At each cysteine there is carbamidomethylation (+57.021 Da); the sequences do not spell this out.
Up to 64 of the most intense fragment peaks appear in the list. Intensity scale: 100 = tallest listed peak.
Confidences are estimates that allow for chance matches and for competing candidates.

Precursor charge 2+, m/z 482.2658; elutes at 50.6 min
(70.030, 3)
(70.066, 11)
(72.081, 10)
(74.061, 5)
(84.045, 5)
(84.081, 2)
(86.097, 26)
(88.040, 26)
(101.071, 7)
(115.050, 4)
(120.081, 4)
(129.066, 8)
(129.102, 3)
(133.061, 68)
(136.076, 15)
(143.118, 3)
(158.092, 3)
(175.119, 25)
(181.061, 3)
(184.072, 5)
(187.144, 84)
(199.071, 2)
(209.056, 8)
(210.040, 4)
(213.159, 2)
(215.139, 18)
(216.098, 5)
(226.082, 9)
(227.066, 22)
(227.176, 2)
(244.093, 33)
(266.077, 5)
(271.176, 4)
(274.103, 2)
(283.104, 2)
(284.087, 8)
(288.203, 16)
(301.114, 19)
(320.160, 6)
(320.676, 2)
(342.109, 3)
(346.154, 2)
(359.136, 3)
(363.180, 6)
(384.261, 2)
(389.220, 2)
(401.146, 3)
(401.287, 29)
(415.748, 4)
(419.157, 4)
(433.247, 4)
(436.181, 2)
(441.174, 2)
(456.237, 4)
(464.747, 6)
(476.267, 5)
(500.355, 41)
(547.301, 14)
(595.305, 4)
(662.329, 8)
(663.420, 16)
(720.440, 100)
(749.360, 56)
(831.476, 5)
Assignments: 175.119 y1; 288.203 y2; 401.287 y3; 500.355 y4; 663.420 y5; 720.440 y6; 244.093 b2; 301.114 b3; 158.092 y1-NH3; 271.176 y2-NH3; 384.261 y3-NH3; 831.476 y7-NH3; 226.082 b2-H2O; 227.066 b2-NH3; 283.104 b3-H2O; 284.087 b3-NH3; 88.040 a1; 216.098 a2; 213.159 int VI; 227.176 int IL; 320.160 int GYV; 433.247 int GYVI; 72.081 imm. V; 84.045 imm. Q-NH3; 86.097 imm. L/I; 101.071 imm. Q; 136.076 imm. Y
Plausible peptides:
1. DQGYVILR (prob. 0.50)
2. DQGYVIIR (prob. 0.50)
I/L variants: identical fragment masses.
Neutral mass: 962.517 Da

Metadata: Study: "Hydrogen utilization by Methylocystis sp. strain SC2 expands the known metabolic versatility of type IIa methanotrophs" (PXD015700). This one is from Methylocystis hydrogenophila. Recorded for this sample: strain: SC2; material: cells. The digest was prepared with trypsin. Instrument = Q Exactive.